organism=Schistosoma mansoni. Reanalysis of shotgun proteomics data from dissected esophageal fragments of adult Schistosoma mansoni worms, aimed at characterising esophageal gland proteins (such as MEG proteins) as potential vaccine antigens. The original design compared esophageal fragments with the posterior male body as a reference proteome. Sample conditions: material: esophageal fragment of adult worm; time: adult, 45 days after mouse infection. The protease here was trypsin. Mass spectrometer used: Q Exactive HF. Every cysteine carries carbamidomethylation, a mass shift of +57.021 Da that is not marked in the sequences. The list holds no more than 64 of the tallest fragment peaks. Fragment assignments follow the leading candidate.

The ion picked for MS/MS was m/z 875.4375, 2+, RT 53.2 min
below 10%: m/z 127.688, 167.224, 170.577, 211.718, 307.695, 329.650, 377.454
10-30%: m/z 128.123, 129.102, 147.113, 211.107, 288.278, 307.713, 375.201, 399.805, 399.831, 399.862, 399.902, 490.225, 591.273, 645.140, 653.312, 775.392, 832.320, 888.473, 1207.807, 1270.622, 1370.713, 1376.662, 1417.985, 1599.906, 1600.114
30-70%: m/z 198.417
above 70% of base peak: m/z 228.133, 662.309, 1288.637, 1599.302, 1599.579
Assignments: 147.113 = y1, 490.225 = y6, 591.273 = y7, 662.309 = y8, 775.392 = y9, 888.473 = y10, 1288.637 = y14, 228.133 = b2, 375.201 = b3, 129.102 = y1-H2O, 1270.622 = y14-H2O, 211.107 = b2-NH3
Possible sequences:
* VQFSPDSTLIATGGGDGK: almost certain
Modified residues: none
Formula: C75H120N20O28
Calculated monoisotopic mass: 1748.8581 Da
Precursor error: +1.3 ppm
Share of listed intensity explained: 44%
Backbone bonds with an ion: 9 of 17
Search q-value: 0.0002
From protein: Target of rapamycin complex subunit lst8 (G4V788)
Location: 220-237
Species: Schistosoma mansoni